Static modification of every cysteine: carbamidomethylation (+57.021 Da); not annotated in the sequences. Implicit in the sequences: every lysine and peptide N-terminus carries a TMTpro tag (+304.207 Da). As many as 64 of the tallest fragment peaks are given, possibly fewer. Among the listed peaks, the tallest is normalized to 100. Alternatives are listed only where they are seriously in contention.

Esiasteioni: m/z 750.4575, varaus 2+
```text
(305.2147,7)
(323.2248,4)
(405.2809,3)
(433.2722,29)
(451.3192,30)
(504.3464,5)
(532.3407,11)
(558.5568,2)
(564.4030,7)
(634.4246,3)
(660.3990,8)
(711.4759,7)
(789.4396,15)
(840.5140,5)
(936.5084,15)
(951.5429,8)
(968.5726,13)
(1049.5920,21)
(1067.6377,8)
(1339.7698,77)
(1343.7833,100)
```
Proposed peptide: QVQEFLK
Probability correct: 0.99
Mods: only the fixed ones | Precursor mass error: -0.0 ppm | Matched intensity: 51% | Protein's organism: Homo sapiens | Observed mass: 1498.900 Da
Peak annotations: 305.21 is cleaved tag, 405.28 is a1+, 433.27 is b1+, 451.32 is y1+, 504.35 is a2+, 532.34 is b2+, 564.40 is y2+, 660.40 is b3+, 711.48 is y3+, 789.44 is b4+, 840.51 is y4+, 936.51 is b5+, 951.54 is y5-NH3+, 968.57 is y5+, 1049.59 is b6+, 1067.64 is y6+

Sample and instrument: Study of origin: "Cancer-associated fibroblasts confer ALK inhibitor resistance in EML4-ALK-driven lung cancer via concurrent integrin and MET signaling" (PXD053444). The sample was taken from Homo sapiens. Sample conditions: run type: fraction series; extract: whole proteome (no phospho-enrichment); tmt channels: vehicle (DMSO) or ALK inhibitor (AL1), monoculture or coculture with fibroblasts, 4 replicates each; fraction: 17. Protease: trypsin. Acquisition was done on Q Exactive.